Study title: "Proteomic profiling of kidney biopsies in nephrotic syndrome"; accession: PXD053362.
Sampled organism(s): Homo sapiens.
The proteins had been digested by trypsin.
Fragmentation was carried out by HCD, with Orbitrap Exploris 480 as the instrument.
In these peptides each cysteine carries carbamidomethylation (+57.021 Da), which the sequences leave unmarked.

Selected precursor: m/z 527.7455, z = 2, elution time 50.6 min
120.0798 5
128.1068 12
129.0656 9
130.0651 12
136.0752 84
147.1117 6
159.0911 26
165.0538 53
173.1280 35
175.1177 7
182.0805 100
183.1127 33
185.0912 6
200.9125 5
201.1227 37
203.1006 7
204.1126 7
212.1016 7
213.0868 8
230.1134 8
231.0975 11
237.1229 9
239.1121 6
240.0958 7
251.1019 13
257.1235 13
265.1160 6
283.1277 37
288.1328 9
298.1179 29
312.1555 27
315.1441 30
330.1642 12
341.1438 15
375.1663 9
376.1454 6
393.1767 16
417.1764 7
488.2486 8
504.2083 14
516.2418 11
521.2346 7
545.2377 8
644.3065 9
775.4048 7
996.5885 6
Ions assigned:
m/z 182.0805: y1
m/z 283.1277: y2
m/z 201.1227: b2
m/z 330.1642: b3
m/z 516.2418: b4
m/z 644.3065: b5
m/z 265.1160: y2-H2O
m/z 393.1767: y3-H2O
m/z 521.2346: y4-H2O
m/z 183.1127: b2-H2O
m/z 312.1555: b3-H2O
m/z 173.1280: a2
m/z 488.2486: a4
m/z 203.1006: int(TE-CO)
m/z 212.1016: int(QT-H2O)
m/z 213.0868: int(TE-H2O)
m/z 230.1134: int(QT)
m/z 231.0975: int(TE)
m/z 257.1235: int(QQ)
m/z 315.1441: int(WQ)
m/z 417.1764: int(TEW)
m/z 136.0752: Imm-Y
m/z 159.0911: Imm-W
Peptide call: VTEWQQTY
Chance of being right: 99%
Could also be: none
PTMs: none
Molecular formula: C48H67N11O16
Precursor mass error: -0.3 ppm
Bond coverage: 6 of 7
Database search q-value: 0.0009
Taxon: Homo sapiens
Observed mass: 1053.476 Da
Termini: one end was not made by the enzyme
Order not shown by the fragments: V1-T2